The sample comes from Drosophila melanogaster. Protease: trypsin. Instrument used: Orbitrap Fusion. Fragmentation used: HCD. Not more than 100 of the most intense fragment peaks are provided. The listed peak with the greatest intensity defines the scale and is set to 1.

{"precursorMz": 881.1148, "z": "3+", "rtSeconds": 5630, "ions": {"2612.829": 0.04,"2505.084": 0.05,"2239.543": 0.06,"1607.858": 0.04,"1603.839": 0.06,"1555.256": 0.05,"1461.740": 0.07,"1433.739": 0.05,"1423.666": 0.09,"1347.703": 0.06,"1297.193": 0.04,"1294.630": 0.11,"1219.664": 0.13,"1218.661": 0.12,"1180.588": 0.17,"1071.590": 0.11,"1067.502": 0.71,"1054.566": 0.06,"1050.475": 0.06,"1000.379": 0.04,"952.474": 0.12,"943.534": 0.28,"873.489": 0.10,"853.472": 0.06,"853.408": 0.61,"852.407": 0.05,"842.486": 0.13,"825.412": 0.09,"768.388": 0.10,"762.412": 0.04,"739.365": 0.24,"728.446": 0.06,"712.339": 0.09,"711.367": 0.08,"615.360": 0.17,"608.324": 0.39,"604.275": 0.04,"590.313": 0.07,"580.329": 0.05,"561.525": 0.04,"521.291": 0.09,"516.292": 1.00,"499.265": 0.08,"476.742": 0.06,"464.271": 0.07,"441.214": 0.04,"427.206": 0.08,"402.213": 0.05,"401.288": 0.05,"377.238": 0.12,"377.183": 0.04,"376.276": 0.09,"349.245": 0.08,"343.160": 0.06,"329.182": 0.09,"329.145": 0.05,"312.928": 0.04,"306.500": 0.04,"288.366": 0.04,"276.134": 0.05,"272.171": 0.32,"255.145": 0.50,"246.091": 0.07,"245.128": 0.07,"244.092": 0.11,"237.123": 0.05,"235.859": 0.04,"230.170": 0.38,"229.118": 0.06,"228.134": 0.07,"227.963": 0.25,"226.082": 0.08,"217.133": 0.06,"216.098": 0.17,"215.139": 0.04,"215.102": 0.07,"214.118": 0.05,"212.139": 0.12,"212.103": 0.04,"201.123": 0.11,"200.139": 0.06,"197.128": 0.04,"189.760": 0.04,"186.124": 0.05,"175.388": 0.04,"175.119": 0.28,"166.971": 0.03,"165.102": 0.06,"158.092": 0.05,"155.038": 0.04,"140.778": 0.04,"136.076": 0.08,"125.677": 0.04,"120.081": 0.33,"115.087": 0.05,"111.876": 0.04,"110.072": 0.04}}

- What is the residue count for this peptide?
  21 residues in total.

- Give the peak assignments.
  120.081: imm(F), 158.092: y1-NH3, 175.119: y1, 186.124: internal NV-CO, 197.128: internal VP, 200.139: internal LN-CO, 201.123: internal DL-CO, 214.118: internal NV, 215.102: internal VD, 216.098: internal TN, 217.133: internal PF-CO, 226.082: internal NE-H2O, 228.134: internal LN, 229.118: internal DL, 230.170: tag ion, 244.092: internal NE, 245.128: internal PF, 246.091: internal MN, 255.145: y2-NH3, 272.171: y2, 276.134: internal FQ, 329.145: internal NVD, 329.182: internal TNL, 343.160: internal DLN, 349.245: a1, 377.183: internal FQT, 377.238: b1, 402.213: y3-NH3, 464.271: b2, 499.265: y4-NH3, 516.292: y4, 521.291: b3, 580.329: a4, 590.313: b4-H2O, 608.324: b4, 615.360: y5, 711.367: a5, 728.446: y6, 739.365: b5, 825.412: a6, 842.486: y7, 853.408: b6, 943.534: y8, 952.474: b7, 1050.475: b8-NH3, 1054.566: y9-NH3, 1067.502: b8, 1071.590: y9, 1180.588: b9, 1218.661: y10, 1219.664: y10 M+1, 1294.630: b10, 1347.703: y11, 1423.666: b11, 1461.740: y12

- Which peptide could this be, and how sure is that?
  1. (+229.16)-FSGSMNVDLNEFQTNLVPFPR (99%)

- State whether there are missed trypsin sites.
  No.

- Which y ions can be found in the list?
  y1, y2, y4, y5, y6, y7, y8, y9, y10, y11 and y12.